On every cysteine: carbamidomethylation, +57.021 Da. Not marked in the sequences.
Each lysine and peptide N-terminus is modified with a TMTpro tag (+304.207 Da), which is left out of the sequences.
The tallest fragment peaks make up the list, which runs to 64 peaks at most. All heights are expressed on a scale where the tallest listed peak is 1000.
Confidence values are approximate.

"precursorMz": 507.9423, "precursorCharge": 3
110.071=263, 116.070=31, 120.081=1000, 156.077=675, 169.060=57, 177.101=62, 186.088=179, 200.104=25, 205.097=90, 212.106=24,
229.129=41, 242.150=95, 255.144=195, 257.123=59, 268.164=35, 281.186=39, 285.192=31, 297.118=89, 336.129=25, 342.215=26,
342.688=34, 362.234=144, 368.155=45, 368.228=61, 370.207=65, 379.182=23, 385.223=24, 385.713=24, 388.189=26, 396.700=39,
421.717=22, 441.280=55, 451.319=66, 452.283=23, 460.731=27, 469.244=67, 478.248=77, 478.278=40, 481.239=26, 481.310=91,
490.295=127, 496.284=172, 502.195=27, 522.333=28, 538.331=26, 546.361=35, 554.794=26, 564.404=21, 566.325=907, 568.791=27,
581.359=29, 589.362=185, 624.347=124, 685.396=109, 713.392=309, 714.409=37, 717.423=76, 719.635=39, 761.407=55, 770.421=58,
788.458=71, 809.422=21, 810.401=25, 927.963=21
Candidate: GFGFGQGAGALVH - 99%
Mods: only the fixed ones | Molecular formula: C64[13C]7H105N17[15N]2O18 | Share of listed intensity explained: 72% | Cleavages seen: 9 of 12 | Organism: Homo sapiens | Measured neutral mass: 1520.805 Da
Identified fragments: 110.071: Imm-H, 120.081: Imm-F, 156.077: y1+, 177.101: internal-FG-CO, 186.088: internal-GQ, 200.104: internal-AGA, 205.097: internal-FG, 242.150: internal-GAL, 255.144: y2+, 257.123: internal-QGA, 362.234: b1+, 368.228: y3+, 396.700: y9-NH3++, 481.310: a2+, 496.284: y5+, 538.331: a3+, 566.325: b3+, 624.347: y7+, 685.396: a4+, 713.392: b4+, 761.407: precursor++, 770.421: b5+, 809.422: y9+

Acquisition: This one is from Homo sapiens. Experimental condition: run type: fraction series; material: spinal cord tissue; extract: high-pH reversed-phase peptide fraction; fraction: 05. Enzyme: trypsin. Spectra were acquired by HCD fragmentation; the instrument was Orbitrap Astral.